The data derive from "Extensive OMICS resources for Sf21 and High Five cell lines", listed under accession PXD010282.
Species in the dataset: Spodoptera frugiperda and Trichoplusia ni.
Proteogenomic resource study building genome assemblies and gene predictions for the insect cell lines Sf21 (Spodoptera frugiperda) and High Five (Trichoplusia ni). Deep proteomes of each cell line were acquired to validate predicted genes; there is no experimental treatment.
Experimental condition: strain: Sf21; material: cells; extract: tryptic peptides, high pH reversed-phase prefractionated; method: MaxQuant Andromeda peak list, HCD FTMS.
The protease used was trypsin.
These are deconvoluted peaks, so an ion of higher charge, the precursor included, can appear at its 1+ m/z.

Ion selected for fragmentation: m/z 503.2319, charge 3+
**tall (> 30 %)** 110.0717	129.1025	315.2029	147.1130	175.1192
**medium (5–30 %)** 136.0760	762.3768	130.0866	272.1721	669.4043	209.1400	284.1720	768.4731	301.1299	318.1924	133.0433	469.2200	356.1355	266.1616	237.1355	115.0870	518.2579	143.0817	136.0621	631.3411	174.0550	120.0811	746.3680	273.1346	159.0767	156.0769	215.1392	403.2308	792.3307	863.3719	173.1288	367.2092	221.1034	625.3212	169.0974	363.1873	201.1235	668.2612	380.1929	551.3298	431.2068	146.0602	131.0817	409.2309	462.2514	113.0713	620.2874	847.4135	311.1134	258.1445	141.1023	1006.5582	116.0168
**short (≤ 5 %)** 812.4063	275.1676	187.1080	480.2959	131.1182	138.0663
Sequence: IW[+31.9898]HYTC[+57.0215]ALM[+15.9949]HK
Reliability: 40%
Close rivals: none of these 60%
Observed mass: 1506.674 Da
Labelled peaks:
- y1, 147.1130
- y2, 284.1720
- y3, 431.2068
- b3, 469.2200
- y1-18, 129.1025
- y1-17, 130.0866
- y2-18, 266.1616
- y3-64, 367.2092
- y4-64, 480.2959
- y5-64, 551.3298
- y7-64, 812.4063
- immonium H, 110.0717
- immonium C(cam), 133.0433
- immonium Y, 136.0760